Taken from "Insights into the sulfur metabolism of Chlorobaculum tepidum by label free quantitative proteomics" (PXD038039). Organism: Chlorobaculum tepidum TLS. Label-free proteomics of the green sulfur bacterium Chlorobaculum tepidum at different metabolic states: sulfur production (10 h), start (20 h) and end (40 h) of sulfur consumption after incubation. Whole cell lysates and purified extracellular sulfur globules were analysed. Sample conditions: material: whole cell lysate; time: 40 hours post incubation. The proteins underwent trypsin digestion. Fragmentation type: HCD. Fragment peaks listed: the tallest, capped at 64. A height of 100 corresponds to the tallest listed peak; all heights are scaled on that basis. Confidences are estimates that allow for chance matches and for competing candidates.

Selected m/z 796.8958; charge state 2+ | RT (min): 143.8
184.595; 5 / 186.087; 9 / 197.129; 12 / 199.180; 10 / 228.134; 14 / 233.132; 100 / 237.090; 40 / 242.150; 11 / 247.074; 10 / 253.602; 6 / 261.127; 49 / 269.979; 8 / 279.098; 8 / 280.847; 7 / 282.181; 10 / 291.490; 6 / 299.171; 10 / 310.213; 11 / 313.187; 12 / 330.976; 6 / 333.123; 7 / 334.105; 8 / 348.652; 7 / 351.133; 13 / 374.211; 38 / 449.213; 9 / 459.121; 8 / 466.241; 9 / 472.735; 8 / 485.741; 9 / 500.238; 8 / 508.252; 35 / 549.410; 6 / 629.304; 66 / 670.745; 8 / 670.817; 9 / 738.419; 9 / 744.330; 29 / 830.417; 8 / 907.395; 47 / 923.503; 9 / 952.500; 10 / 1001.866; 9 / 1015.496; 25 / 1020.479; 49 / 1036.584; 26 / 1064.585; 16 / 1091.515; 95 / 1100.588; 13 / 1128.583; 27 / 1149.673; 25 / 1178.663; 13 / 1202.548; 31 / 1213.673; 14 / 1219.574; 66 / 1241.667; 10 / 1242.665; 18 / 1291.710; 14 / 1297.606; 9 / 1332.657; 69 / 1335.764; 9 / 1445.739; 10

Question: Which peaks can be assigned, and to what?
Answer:
b(2)-CH4SO: 197.129
a(2): 233.132
LQ internal: 242.150
b(2): 261.127
YD internal: 279.098
b(3)-CH4SO: 310.213
LQA internal: 313.187
b(3): 374.211
y(3)-NH3: 449.213
y(3): 466.241
y(4): 629.304
y(5): 744.330
y(6): 907.395
y(7): 1020.479
y(8): 1091.515
y(9)-NH3: 1202.548
y(9): 1219.574
y(10): 1332.657
y(11): 1445.739

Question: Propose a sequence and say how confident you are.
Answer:
#1 M[Oxidation]ILQALYDYYQR | almost certain
Likely co-fragmented peptide: AM[Oxidation]RPSGTLNAIINAM[Oxidation]/2 at m/z 796.40, with y(2) 237.090, y(3) 351.133, b(8) 830.417, b(10) 1015.496, b(11) 1128.583, b(12) 1241.667